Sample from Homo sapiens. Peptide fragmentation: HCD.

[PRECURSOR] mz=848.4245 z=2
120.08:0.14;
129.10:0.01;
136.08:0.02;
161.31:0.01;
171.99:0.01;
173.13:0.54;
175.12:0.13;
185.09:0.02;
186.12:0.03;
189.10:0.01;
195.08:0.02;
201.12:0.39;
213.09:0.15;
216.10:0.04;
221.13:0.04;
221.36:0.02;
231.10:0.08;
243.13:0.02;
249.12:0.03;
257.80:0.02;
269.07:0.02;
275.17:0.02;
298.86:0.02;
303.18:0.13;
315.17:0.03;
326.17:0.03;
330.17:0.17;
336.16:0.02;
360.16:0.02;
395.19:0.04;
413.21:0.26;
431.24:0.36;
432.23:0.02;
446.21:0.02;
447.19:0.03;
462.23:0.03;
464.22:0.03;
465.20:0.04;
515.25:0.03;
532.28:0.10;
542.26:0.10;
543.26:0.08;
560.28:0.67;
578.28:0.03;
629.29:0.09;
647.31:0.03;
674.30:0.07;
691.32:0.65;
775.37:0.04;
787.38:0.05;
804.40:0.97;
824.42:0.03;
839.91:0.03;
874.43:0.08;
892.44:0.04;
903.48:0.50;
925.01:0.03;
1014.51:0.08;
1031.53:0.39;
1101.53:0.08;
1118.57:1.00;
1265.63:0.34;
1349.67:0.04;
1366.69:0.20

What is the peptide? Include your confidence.
- SLETFSQVLMEQQR - 99%

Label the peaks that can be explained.
y9 (1118.57), y6 (804.40), y4 (560.28), y5 (691.32), a2 (173.13), y7 (903.48), y8 (1031.53), b2 (201.12), y3 (431.24), b4-H2O (413.21), y11 (1366.69), b3 (330.17), internal-ET-H2O (213.09), immonium F (120.08), y1 (175.12), y2 (303.18), y4-H2O (542.26), y8-NH3 (1014.51), y9-NH3 (1101.53), b8-H2O (874.43), y4-NH3 (543.26), internal-ET (231.10), y5-NH3 (674.30), y6-NH3 (787.38), internal-TF-CO (221.13), b7-H2O (775.37), b8 (892.44), internal-ETFS (465.20), internal-SQ (216.10), internal-SQV (315.17), internal-TF (249.12), internal-FSQV (462.23), prec-NH3++ (839.91), b6-H2O (647.31), internal-TFSQ (464.22), b5 (578.28), internal-LE (243.13), internal-TFS (336.16)

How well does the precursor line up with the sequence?
The mass error is +2.8 ppm, as the calculated m/z is 848.4222.

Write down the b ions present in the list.
b2, b3, b5 and b8.

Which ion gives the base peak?
Identity of m/z 1118.57: y9 - the last 9 residues (SQVLMEQQR), charge 1+.